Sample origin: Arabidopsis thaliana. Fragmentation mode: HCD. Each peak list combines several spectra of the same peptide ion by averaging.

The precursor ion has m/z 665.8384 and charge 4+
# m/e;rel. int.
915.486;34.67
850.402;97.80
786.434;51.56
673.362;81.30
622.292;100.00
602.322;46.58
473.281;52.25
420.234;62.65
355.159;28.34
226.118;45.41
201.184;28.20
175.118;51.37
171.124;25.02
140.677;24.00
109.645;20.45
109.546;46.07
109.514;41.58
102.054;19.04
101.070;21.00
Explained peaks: 175.12 y(1) | 473.28 y(4) | 602.32 y(5) | 673.36 y(6) | 786.43 y(7) | 915.49 y(8) | 420.23 b(1) | 622.29 b(3) | 850.40 b(5) | 226.12 internal PQ | 355.16 internal PQE | 101.07 Q immonium | 102.05 E immonium
Proposed sequence: [iTRAQ8plex]-N[Deamidated]SDIDPQEAQQTLEIAEANLR
Match confidence: probable
Other possibilities: none close
PTMs: an iTRAQ 8-plex tag on the N-terminus and deamidation on N1 | Molecular formula: C104[13C]7H182N31[15N]O43 | Organism: Arabidopsis thaliana | Order not shown by the fragments: S2-D3, I4-D5, P6-L13, A18-L20